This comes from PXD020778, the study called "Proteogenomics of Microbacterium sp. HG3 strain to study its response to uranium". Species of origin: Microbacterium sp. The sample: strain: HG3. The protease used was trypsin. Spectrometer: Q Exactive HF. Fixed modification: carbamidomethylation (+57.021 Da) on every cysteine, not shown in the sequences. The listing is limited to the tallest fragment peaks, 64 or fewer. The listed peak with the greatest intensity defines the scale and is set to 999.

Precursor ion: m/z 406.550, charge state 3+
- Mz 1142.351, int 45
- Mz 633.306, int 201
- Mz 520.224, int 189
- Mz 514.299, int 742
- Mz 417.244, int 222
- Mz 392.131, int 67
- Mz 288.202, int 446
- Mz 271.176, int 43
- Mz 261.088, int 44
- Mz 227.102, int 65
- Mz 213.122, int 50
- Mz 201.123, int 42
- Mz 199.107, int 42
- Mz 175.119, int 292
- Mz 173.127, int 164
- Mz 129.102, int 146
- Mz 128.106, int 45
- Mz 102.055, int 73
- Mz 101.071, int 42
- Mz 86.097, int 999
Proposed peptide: KMMEIAPELR
ID confidence: 0.99
Alternatives: none close
Molecular formula: C52H92N14O15S2 | Observed mass: 1216.628 Da | Order not fixed by the main ion series: K1-E4
Fragment annotation: imm. L/I = 86.097 | imm. E = 102.055 | y1 = 175.119 | internal-PE-CO = 199.107 | internal-PE = 227.102 | internal-ME = 261.088 | y2-NH3 = 271.176 | y2 = 288.202 | internal-MME = 392.131 | y3 = 417.244 | y4 = 514.299 | b4 = 520.224 | b5 = 633.306